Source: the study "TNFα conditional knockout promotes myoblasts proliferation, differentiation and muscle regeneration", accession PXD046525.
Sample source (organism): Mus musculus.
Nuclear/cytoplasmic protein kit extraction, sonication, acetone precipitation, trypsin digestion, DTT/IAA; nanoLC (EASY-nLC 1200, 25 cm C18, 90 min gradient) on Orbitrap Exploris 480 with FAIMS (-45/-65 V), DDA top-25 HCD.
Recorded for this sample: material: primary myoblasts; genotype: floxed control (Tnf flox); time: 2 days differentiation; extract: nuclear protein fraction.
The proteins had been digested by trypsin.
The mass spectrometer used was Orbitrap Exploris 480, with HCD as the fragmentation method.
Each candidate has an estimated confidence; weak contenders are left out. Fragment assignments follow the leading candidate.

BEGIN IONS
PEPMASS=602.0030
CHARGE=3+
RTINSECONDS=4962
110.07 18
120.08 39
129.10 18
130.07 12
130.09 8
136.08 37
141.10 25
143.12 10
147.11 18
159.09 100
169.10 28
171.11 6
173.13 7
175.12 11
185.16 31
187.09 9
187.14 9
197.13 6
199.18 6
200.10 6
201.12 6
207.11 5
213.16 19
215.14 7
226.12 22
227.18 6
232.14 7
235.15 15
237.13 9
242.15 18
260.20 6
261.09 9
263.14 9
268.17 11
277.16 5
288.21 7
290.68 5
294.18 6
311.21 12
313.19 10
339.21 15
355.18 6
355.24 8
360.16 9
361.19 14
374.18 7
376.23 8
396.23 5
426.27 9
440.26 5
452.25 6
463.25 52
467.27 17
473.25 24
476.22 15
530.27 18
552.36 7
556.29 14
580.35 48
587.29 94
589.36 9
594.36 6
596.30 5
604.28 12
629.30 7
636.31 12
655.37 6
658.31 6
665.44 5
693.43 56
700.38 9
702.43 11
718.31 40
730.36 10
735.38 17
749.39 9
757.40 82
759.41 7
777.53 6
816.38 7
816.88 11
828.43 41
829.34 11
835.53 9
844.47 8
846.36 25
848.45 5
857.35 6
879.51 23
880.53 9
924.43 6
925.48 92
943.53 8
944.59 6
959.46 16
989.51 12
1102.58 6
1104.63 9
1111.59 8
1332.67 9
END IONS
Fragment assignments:
mz,ion
175.12,y_1
473.25,y_5
237.13,y_5²⁺
530.27,y_6
587.29,y_7
700.38,y_8
757.40,y_9
828.43,y_10
925.48,y_11
463.25,y_11²⁺
556.29,y_12²⁺
169.10,b_2
268.17,b_3
339.21,b_4
467.27,b_5
580.35,b_6
693.43,b_7
879.51,b_8
1104.63,b_11
141.10,a_2
311.21,a_4
552.36,a_6
665.44,a_7
143.12,internal AV-CO
171.11,internal AV
199.18,internal LL-CO
200.10,internal AQ
226.12,internal PAG
227.18,internal LL
242.15,internal QL
313.19,internal AQL
355.24,internal QLL
426.27,internal AQLL
159.09,imm W
Peptide: PAVAQLLWPAGLGGPGGSR
Probability: 0.99
Molecular formula: C82H130N24O22
Calculated monoisotopic mass: 1802.9792 Da
Measured neutral mass: 1802.987 Da
Specificity: one end was not made by the enzyme
Order not fixed by the main ion series: P1-A2, P15-S18